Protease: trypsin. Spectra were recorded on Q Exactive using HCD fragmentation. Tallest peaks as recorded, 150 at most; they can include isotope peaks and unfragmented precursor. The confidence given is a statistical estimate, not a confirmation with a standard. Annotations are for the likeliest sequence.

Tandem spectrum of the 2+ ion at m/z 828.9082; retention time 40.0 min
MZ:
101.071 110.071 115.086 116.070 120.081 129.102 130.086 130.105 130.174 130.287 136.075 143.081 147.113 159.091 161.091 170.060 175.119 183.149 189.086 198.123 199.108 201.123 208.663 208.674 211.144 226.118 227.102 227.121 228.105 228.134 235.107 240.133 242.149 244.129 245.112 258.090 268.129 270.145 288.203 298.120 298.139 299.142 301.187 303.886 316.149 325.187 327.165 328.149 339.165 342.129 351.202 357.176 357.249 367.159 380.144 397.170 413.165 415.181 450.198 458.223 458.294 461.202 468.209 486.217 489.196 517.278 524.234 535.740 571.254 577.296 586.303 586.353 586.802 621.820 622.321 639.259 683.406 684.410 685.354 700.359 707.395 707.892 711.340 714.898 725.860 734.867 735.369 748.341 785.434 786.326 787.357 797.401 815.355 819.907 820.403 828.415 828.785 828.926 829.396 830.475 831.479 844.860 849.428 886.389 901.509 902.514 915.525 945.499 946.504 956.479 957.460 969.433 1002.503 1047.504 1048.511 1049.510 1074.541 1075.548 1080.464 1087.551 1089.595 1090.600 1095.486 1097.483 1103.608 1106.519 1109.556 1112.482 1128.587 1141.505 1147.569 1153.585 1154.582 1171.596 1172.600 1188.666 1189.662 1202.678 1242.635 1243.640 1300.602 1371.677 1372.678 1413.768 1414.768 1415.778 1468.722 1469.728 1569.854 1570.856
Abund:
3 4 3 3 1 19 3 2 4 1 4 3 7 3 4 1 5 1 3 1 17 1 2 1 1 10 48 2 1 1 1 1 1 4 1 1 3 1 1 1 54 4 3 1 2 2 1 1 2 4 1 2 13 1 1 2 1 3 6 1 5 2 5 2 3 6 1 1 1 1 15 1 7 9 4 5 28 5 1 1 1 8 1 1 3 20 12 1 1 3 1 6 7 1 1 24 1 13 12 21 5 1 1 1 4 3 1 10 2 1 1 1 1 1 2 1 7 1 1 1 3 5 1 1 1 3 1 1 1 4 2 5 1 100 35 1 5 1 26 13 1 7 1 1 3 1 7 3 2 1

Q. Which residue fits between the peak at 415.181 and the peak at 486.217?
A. The distance between the peaks is 71.036, which fits the residue mass of alanine (A), 71.037.

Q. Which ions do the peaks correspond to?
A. 101.071 immonium Q | 120.081 immonium F | 129.102 y1-H2O | 130.086 y1-NH3 | 130.105 y1-H2O isotope | 147.113 y1 | 161.091 a2 | 183.149 internal-PL-CO | 189.086 b2 | 198.123 internal-PQ-CO | 199.108 internal-TP | 211.144 internal-PL | 226.118 internal-PQ | 227.102 internal-PE | 227.121 internal-PQ isotope | 228.105 internal-PE isotope | 268.129 b3-H2O | 298.139 internal-PEA | 299.142 internal-PEA isotope | 327.165 internal-PQT | 328.149 internal-TPE | 342.129 internal-PED | 357.249 y3 | 397.170 b4-H2O | 413.165 internal-APED | 415.181 b4 | 458.223 a5 | 458.294 y4 | 468.209 b5-H2O | 486.217 b5 | 489.196 internal-PEDF | 524.234 internal-PEAPE | 577.296 y10-H2O++ | 586.303 y10++ | 586.353 y5 | 586.802 y10++ isotope | 621.820 y11++ | 622.321 y11++ isotope | 639.259 internal-PEAPED | 683.406 y6 | 684.410 y6 isotope | 725.860 y13-H2O++ | 734.867 y13++ | 735.369 y13++ isotope | 819.907 precursor-H2O++ | 820.403 precursor-H2O++ isotope | 945.499 y8 | 946.504 y8 isotope | 1074.541 y9 | 1075.548 y9 isotope | 1153.585 y10-H2O | 1154.582 y10-H2O isotope | 1171.596 y10 | 1172.600 y10 isotope | 1242.635 y11 | 1243.640 y11 isotope | 1371.677 y12 | 1372.678 y12 isotope | 1468.722 y13 | 1469.728 y13 isotope

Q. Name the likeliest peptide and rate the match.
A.
#1 STPEAPEDFPQTPLK [very strong, 99%]

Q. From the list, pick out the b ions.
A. b2, b4 and b5.

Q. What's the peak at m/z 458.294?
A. m/z 458.294 is identified as y4, representing the last 4 residues (TPLK), charge 1+.